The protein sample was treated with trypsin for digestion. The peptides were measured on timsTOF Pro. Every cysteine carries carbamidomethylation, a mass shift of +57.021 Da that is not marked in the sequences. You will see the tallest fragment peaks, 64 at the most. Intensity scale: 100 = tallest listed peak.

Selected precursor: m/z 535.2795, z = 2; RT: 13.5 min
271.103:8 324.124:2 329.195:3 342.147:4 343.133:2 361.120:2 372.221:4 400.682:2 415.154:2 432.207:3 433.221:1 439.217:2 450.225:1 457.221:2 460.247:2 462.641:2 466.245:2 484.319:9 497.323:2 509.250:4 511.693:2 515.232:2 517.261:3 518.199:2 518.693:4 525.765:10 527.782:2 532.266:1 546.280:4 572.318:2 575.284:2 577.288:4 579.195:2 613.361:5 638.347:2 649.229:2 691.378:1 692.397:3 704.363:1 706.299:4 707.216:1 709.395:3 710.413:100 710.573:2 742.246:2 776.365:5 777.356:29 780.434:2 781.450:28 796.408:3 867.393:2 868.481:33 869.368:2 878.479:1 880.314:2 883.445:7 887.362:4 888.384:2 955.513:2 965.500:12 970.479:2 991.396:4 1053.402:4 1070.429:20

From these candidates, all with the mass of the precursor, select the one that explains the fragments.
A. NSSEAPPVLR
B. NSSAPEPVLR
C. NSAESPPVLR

B
Totals of matched b and y ions: 4 for A, 6 for B and 3 for C.

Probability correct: 99%
Peaks accounted for: y6 (710.413) | y8 (868.481) | y7 (781.450) | y4 (484.319) | b3-H2O (271.103) | y5 (613.361) | y6-H2O (692.397) | y9 (955.513)